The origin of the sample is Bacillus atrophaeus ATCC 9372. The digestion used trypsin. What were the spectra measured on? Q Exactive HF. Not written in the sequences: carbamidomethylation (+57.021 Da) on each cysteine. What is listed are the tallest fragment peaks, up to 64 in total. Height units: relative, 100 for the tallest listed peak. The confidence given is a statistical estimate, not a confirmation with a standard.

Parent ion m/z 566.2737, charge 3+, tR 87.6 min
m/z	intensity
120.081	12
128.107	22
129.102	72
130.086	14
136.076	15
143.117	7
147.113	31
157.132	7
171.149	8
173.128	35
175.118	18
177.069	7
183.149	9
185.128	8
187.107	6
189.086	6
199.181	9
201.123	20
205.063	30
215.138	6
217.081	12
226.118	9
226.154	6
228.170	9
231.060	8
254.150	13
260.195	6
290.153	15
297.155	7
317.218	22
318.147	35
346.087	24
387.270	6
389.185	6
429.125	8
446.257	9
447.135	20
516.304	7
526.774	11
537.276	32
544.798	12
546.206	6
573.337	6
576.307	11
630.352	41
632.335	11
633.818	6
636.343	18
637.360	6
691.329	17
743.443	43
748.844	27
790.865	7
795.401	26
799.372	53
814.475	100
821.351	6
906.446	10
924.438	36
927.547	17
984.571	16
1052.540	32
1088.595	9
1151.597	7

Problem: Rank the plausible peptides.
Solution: VTDDDVKEYWEGLK
Conf.: 99%

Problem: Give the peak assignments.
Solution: y1 (147.113), y2 (260.195), y3 (317.218), y4 (446.257), y5 (632.335), y6 (795.401), y7 (924.438), y8 (1052.540), y8(2+) (526.774), y9 (1151.597), y9(2+) (576.307), y10(2+) (633.818), y11(2+) (691.329), y12(2+) (748.844), y13(2+) (799.372), b2 (201.123), b5 (546.206), y1-18 (129.102), y1-17 (130.086), y7-18 (906.446), y13-17(2+) (790.865), a2 (173.128), internal DDD (346.087), internal TDDD (447.135), Y immonium (136.076)